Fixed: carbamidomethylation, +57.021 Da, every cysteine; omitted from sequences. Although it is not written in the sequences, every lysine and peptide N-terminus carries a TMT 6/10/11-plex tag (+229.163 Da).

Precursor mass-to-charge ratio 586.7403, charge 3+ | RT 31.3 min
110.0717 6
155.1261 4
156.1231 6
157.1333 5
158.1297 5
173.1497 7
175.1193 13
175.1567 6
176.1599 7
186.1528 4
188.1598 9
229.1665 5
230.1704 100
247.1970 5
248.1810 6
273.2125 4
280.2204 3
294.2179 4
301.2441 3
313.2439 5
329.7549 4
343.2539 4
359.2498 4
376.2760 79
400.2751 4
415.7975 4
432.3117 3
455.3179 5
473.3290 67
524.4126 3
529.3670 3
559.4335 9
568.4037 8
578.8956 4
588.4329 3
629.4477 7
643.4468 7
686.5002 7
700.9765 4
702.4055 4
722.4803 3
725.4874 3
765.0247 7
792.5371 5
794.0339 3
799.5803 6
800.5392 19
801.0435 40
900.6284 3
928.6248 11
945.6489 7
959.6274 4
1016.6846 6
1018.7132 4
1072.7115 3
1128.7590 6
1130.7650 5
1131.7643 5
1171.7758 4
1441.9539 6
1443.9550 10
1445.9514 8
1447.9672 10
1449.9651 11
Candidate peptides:
#1 KVIEKPK, probability 99%
Modified residues: only the fixed ones | Formula: C71[13C]16H152N14[15N]4O18 | Error: +2.3 ppm | Matched intensity: 51% | Backbone bonds with an ion: 6 of 6 | Protein: Titin (Ttn, A2ASS6) | Taxon: Mus musculus | Precursor neutral mass: 1757.199 Da
Annotation:
376.2760	y1
473.3290	y2
415.7975	y3^2+
959.6274	y4
1072.7115	y5
1171.7758	y6
294.2179	b1^2+
686.5002	b2
799.5803	b3
928.6248	b4
643.4468	b5^2+
359.2498	y1-NH3
455.3179	y2-H2O
559.4335	a1
900.6284	a4
230.1704	whole tag

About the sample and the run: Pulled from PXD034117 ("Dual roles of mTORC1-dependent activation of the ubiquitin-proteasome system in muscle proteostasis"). Sample species: Mus musculus. Sample conditions: material: skeletal muscle. The protein sample was treated with trypsin for digestion. Run on Q Exactive HF.